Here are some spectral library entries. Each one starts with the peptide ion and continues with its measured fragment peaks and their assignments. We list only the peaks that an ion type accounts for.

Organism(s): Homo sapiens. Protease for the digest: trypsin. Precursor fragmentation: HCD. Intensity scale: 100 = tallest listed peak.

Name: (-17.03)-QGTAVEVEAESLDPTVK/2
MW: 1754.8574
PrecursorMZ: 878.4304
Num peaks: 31
147.113 7 y1
201.124 7 int(SL)
211.108 9 int(VE-H2O)
229.118 24 int(VE)
246.181 7 y2
270.108 25 b3
288.119 20 int(AES)
300.155 10 int(AVE)
313.150 35 a4
323.134 18 b4-H2O
341.145 98 b4
401.203 31 int(TAVE)
412.219 55 a5
426.270 7 y4-H2O
440.213 80 b5
444.281 100 y4
559.309 23 y5
569.255 50 b6
668.321 16 b7
672.388 8 y6
759.424 25 y7
797.371 10 b8
868.403 6 b9
870.458 6 y8-H2O
888.458 16 y8
959.502 32 y9
1070.528 7 y10-H2O
1088.547 47 y10
1187.612 37 y11
1298.649 8 y12-H2O
1316.655 41 y12
Match probability: 0.90